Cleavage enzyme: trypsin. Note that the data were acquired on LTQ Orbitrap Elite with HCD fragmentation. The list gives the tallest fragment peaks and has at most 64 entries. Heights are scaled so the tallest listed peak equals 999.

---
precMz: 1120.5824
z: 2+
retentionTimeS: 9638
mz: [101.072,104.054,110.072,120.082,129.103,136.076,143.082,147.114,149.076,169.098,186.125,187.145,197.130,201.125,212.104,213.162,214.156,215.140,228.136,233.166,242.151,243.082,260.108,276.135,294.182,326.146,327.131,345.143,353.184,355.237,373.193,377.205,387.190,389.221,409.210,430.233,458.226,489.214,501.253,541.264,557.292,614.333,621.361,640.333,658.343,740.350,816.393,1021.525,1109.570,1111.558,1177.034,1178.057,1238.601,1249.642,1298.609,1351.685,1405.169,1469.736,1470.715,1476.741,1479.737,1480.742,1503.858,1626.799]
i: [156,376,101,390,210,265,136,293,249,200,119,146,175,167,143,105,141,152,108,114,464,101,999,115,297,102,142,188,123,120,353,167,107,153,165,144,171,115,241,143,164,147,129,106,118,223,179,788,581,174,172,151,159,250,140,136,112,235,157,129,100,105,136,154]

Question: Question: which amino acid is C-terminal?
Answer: Lysine, K.

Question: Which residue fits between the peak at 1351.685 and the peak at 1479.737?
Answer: With a residue mass of 128.059, glutamine (Q) matches the gap of 128.052.

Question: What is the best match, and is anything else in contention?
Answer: MQIQLFQLEPNNYLVDFK (almost certain)

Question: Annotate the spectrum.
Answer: y1 at 147.114; y2 at 294.182; y3 at 409.210; y5 at 621.361; y9 at 1109.570; y10 at 1238.601; y11 at 1351.685; y12 at 1479.737; y13 at 1626.799; b2 at 260.108; b3 at 373.193; b4 at 501.253; b5 at 614.333; y1-H2O at 129.103; b2-NH3 at 243.082; prec-H2O++ at 1111.558; PNN internal at 326.146; IQL internal at 355.237; QLF internal at 389.221; PNNY internal at 489.214; Imm-Q at 101.072; Imm-M at 104.054; Imm-F at 120.082; Imm-Y at 136.076; y12 isotope at 1480.742

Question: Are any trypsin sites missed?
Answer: No, none.

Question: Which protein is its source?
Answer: Carbon catabolite-derepressing protein kinase (SNF1, A0A1D8PN61), residues 548 to 565.